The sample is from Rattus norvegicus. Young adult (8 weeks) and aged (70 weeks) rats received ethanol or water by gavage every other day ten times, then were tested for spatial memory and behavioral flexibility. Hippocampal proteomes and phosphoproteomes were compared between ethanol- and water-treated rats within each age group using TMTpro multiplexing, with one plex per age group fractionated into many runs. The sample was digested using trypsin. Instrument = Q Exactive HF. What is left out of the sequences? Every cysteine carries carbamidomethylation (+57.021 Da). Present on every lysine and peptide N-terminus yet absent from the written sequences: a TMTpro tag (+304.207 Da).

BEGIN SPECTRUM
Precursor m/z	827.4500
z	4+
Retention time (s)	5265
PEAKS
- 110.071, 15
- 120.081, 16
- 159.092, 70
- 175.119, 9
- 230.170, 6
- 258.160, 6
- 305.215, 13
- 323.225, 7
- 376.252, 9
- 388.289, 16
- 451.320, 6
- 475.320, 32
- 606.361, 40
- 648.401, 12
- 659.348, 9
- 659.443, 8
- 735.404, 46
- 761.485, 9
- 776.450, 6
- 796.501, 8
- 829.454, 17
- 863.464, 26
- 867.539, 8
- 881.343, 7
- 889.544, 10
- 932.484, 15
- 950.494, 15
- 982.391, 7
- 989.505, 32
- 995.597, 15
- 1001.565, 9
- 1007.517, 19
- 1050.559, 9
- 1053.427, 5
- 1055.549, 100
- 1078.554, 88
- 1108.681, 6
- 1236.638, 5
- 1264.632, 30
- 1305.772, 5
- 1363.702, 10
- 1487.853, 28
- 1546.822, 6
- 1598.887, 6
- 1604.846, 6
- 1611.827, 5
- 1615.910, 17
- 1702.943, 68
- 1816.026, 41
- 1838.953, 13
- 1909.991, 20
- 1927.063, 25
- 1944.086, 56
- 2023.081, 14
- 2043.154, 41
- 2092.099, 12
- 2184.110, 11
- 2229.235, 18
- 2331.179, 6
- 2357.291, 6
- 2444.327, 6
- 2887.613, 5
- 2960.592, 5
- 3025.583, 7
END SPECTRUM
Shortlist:
  AVMEQSGAWVQLSQKPEGINLQER (near certain)
Mods: only the fixed ones | Elemental formula: C132[13C]14H238N36[15N]4O44S | Matched intensity: 77% | Backbone bonds with an ion: 18 of 23 | Precursor neutral mass: 3305.771 Da | Residues the ladder does not order: P16-E17, G18-I19, N20-E23
Peak identities: 175.119 = y1 | 659.348 = y5 | 829.454 = y7 | 1055.549 = y9 | 1487.853 = y10 | 1615.910 = y11 | 1702.943 = y12 | 1816.026 = y13 | 1944.086 = y14 | 2043.154 = y15 | 2229.235 = y16 | 2357.291 = y18 | 2444.327 = y19 | 376.252 = b1 | 475.320 = b2 | 606.361 = b3 | 735.404 = b4 | 863.464 = b5 | 950.494 = b6 | 1007.517 = b7 | 1078.554 = b8 | 1264.632 = b9 | 1363.702 = b10 | 1604.846 = b12 | 1598.887 = y11-NH3 | 1927.063 = y14-NH3 | 932.484 = b6-H2O | 989.505 = b7-H2O | 1050.559 = a8 | 1236.638 = a9 | 648.401 = int(SQK) | 761.485 = int(LSQK) | 159.092 = W immonium | 305.215 = cleaved tag